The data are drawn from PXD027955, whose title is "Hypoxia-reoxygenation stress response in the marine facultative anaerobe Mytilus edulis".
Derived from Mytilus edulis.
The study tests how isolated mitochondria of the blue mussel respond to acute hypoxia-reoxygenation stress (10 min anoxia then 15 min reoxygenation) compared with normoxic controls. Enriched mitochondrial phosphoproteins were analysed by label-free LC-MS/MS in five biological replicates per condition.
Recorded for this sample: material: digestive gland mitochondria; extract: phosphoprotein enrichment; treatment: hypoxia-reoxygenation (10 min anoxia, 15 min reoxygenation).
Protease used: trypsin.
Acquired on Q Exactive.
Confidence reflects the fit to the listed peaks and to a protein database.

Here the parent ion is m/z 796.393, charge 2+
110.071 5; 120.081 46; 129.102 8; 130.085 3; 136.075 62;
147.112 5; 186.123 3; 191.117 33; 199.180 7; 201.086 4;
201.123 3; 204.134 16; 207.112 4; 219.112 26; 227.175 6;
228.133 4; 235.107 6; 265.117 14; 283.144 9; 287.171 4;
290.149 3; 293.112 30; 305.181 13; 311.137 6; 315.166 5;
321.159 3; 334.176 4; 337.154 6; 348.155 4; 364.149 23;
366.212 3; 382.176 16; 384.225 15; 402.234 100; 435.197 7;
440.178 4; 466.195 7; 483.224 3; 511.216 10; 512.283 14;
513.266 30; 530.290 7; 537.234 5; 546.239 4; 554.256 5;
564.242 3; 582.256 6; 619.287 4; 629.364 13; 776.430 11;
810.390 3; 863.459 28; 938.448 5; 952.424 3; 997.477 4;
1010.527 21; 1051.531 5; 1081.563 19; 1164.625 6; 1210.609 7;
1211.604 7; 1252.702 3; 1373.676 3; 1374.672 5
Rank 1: AFYEAFSFVQPTGK
Confidence: 99%
Mods: none; Chemical formula: C77H106N16O21; Calculated monoisotopic mass: 1590.7718 Da; Matched intensity: 87%; Bond coverage: 12 of 13; Protein: TROVE2 (MEDL_31790, A0A8S3SBJ0)
Ions assigned:
mz,ion
120.08,imm F
129.10,y1-H2O
130.09,y1-NH3
136.08,imm Y
147.11,y1
186.12,y2-H2O
191.12,a2
201.09,int(EA)
204.13,y2
207.11,int(FS-CO)
219.11,b2
228.13,int(VQ)
235.11,int(FS)
265.12,int(YE-CO)
283.14,int(FY-CO)
287.17,y3-H2O
293.11,int(YE)
305.18,y3
311.14,int(FY)
334.18,int(SFV)
348.16,int(EAF)
364.15,int(YEA)
382.18,b3
384.23,y4-H2O
402.23,y4
440.18,int(FYE)
483.22,a4
511.22,b4
512.28,y5-H2O
513.27,y5-NH3
530.29,y5
554.26,a5
564.24,b5-H2O
582.26,b5
629.36,y6
776.43,y7
863.46,y8
1010.53,y9
1081.56,y10
1210.61,y11
1211.60,y11 isotope
1373.68,y12
1374.67,y12 isotope